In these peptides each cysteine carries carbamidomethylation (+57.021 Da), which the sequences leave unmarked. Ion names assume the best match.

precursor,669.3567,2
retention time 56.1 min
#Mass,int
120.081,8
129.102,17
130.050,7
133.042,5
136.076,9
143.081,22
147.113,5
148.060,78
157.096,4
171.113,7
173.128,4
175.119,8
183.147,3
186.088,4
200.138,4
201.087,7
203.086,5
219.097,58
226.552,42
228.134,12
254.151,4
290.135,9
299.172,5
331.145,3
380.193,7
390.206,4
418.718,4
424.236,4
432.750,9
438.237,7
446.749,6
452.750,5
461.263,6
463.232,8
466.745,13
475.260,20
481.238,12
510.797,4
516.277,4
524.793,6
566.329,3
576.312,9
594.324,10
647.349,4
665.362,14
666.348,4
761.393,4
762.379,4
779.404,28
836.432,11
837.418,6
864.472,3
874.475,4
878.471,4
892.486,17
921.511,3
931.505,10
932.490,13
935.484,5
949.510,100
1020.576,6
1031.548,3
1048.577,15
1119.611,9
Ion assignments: 148.06 is y1+, 219.10 is y2+, 290.14 is y3+, 380.19 is b3+, 481.24 is b4+, 594.32 is b5+, 665.36 is b6+, 779.40 is b7+, 390.21 is b7++, 892.49 is b8+, 446.75 is b8++, 949.51 is b9+, 475.26 is b9++, 1048.58 is b10+, 524.79 is b10++, 1119.61 is b11+, 130.05 is y1-H2O+, 201.09 is y2-H2O+, 463.23 is b4-H2O+, 576.31 is b5-H2O+, 647.35 is b6-H2O+, 761.39 is b7-H2O+, 762.38 is b7-NH3+, 874.48 is b8-H2O+, 438.24 is b8-NH3++, 931.51 is b9-H2O+, 932.49 is b9-NH3+, 466.75 is b9-NH3++, 1031.55 is b10-NH3+, 516.28 is b10-NH3++, 566.33 is a5+, 921.51 is a9+, 1020.58 is a10+, 129.10 is int(GV-CO), 143.08 is int(AA), 157.10 is int(GV), 171.11 is int(LG), 186.09 is int(AN), 200.14 is int(NL-CO), 228.13 is int(NL), 299.17 is int(IAN)
Peptide: LEHTIANLGVAAE - almost certain, 99%
Chemical formula: C58H96N16O20; Calculated monoisotopic mass: 1336.6987 Da; Mass error: +0.1 ppm; Intensity explained: 78%; Precursor neutral mass: 1336.699 Da

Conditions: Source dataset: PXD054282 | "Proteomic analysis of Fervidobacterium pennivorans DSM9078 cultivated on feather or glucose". Species: Fervidobacterium pennivorans DSM 9078. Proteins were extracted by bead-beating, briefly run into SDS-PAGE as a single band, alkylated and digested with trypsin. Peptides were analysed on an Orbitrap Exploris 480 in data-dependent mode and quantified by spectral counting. Digestion: trypsin. What were the spectra measured on? Orbitrap Exploris 480.